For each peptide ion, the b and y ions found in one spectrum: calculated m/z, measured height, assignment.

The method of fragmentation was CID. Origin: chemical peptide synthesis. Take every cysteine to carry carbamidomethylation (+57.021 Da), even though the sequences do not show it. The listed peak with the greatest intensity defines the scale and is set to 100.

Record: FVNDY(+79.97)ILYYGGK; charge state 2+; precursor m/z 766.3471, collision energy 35
247.14	12	b2
261.16	17	y3
361.19	10	b3
424.22	72	y4
476.21	14	b4
586.26	10	y9^2
587.28	100	y5
643.28	85	y10^2
700.37	52	y6
719.24	11	b5
813.45	36	y7
832.33	19	b6
945.41	38	b7
1056.48	47	y8
1108.48	38	b8
1171.51	39	y9
1271.54	24	b9
1285.55	96	y10
1328.56	5	b10
1385.58	3	b11

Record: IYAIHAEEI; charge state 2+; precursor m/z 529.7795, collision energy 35
261.14	6	y2
277.15	25	b2
299.67	14	b5^2
348.19	12	b3
356.19	4	y6^2
390.19	4	y3
391.71	2	y7^2
399.71	30	b7^2
461.28	6	b4
464.23	100	b8^2
473.24	56	y8^2
598.33	17	b5
669.37	6	b6
711.37	14	y6
782.40	80	y7
798.41	30	b7
927.46	57	b8
945.47	12	y8

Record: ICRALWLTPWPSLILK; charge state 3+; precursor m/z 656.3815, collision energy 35
400.72	4	b6^2
428.77	3	y7^2
430.22	2	b3
457.26	10	b7^2
477.29	100	y8^2
501.26	1	b4
507.78	53	b8^2
527.82	26	y9^2
556.31	5	b9^2
573.40	1	y5
584.36	3	y10^2
614.34	6	b5
649.35	3	b10^2
670.45	23	y6
677.40	2	y11^2
741.39	14	b12^2
800.42	9	b6
847.51	1	y14^2
854.47	4	b14^2
856.53	10	y7
911.02	4	b15^2
913.51	11	b7
927.53	1	y15^2
953.58	79	y8
1014.56	33	b8
1054.63	10	y9

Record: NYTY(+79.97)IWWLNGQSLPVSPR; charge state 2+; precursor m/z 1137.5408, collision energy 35
359.20	9	y3
458.27	1	y4
555.32	100	y5
622.19	7	b4
668.41	16	y6
735.27	11	b5
755.44	20	y7
883.50	5	y8
921.35	20	b6
940.52	22	y9
948.46	1	y15^2
998.99	5	y16^2
1054.56	37	y10
1080.52	4	y17^2
1107.43	18	b7
1167.65	37	y11
1220.52	18	b8
1334.56	7	b9
1353.73	41	y12
1391.58	5	b10
1519.64	12	b11
1539.81	28	y13
1606.67	5	b12
1652.89	7	y14
1719.76	35	b13
1915.88	14	b15